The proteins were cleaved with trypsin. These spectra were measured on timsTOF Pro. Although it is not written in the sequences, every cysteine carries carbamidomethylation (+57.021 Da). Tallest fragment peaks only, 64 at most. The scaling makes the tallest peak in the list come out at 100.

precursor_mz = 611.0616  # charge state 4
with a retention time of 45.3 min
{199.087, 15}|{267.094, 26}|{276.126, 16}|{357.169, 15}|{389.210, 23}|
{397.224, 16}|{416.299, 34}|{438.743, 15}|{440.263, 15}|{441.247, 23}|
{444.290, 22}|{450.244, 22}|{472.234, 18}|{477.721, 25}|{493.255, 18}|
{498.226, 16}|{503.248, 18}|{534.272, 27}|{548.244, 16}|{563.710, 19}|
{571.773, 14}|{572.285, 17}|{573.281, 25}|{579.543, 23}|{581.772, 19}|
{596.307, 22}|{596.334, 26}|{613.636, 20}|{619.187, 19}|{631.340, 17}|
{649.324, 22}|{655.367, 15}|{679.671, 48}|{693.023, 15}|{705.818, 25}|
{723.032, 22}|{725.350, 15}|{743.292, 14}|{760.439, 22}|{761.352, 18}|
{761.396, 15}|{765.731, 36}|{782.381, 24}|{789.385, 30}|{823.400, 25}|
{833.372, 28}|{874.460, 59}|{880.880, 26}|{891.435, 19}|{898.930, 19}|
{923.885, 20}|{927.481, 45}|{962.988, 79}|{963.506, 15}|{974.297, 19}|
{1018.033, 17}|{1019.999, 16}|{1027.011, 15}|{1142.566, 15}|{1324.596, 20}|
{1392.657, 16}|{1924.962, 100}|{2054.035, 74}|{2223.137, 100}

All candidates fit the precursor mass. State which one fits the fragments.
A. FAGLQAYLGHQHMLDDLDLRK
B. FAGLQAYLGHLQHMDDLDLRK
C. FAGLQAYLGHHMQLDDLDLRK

B

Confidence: firm, 99%
Ion assignments: 416.299 [y3], 503.248 [y8(2+)], 765.731 [b20(3+)], 789.385 [y13(2+)], 874.460 [y7], 927.481 [y15(2+)], 962.988 [y16(2+)], 1018.033 [y17-H2O(2+)], 1027.011 [y17(2+)], 1142.566 [y9], 1924.962 [y16], 2223.137 [y19]